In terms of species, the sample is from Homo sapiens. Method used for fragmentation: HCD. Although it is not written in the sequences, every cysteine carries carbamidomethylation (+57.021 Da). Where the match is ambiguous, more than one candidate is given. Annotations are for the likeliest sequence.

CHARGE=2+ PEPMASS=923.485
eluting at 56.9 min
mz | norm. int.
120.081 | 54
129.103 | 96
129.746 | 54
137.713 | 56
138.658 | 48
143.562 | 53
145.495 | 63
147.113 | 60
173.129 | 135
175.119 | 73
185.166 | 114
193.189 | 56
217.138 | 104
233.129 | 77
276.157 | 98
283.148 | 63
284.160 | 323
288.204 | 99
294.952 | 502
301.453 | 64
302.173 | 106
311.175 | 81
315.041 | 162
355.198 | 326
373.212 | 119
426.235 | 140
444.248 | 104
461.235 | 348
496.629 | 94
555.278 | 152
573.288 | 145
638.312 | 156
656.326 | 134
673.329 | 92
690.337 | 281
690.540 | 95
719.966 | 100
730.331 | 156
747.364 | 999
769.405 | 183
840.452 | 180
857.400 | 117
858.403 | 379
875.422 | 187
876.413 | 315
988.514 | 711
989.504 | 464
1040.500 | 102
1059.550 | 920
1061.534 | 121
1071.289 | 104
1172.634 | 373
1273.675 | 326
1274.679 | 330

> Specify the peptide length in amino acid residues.
Residues: 18.

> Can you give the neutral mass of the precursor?
It comes to 1844.955 Da, via (m/z − 1.00728) × 2.

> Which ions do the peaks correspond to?
y1-H2O 129.103
y1 147.113
a2 173.129
y2 276.157
b3-H2O 284.160
b3 302.173
b4-H2O 355.198
b4 373.212
b5-H2O 426.235
b5 444.248
y4 461.235
b6-H2O 555.278
b6 573.288
b7-H2O 656.326
y6 690.337
y7-NH3 730.331
y7 747.364
b8-H2O 769.405
b9-H2O 840.452
y8-H2O 857.400
y8-NH3 858.403
y8 875.422
y9 988.514
y10 1059.550
y11 1172.634
y12 1273.675
y12 M+1 1274.679

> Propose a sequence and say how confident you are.
1) SLTAAETLALQGTQGQEK (confident)

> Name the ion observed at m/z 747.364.
That peak, m/z 747.364, is y7: the last 7 residues (GTQGQEK), charge 1+.

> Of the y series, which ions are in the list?
y1, y2, y4, y6, y7, y8, y9, y10, y11 and y12.